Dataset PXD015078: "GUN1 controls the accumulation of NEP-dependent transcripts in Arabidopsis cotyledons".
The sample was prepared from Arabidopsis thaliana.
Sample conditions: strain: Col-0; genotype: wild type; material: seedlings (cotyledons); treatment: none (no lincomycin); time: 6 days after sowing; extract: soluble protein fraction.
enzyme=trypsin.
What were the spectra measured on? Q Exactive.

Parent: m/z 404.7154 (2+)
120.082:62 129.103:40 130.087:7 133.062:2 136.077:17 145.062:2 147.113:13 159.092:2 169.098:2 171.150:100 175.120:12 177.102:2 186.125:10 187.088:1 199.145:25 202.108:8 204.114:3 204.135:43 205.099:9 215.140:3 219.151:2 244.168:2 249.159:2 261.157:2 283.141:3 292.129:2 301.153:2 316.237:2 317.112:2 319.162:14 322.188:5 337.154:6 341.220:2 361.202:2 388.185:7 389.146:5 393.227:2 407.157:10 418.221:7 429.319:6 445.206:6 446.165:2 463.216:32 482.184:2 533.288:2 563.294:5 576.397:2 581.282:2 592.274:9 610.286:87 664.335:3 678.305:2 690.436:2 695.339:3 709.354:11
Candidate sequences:
1. VVFGSDGK - very strong, 99%
Modified residues: none
Elemental formula: C36H57N9O12
Theoretical neutral mass: 807.4127 Da
Precursor mass error: +4.4 ppm
Intensity explained: 80%
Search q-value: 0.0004
Residues the ladder does not order: G4-S5
Annotated peaks:
  147.113 y_1
  204.135 y_2
  319.162 y_3
  463.216 y_5
  610.286 y_6
  709.354 y_7
  199.145 b_2
  129.103 y_1-H2O
  130.087 y_1-NH3
  186.125 y_2-H2O
  301.153 y_3-H2O
  388.185 y_4-H2O
  445.206 y_5-H2O
  592.274 y_6-H2O
  171.150 a_2
  145.062 int(GS)
  177.102 int(FG-CO)
  205.099 int(FG)
  292.129 int(FGS)
  317.112 int(GSDG)
  407.157 int(FGSD)
  120.082 immonium F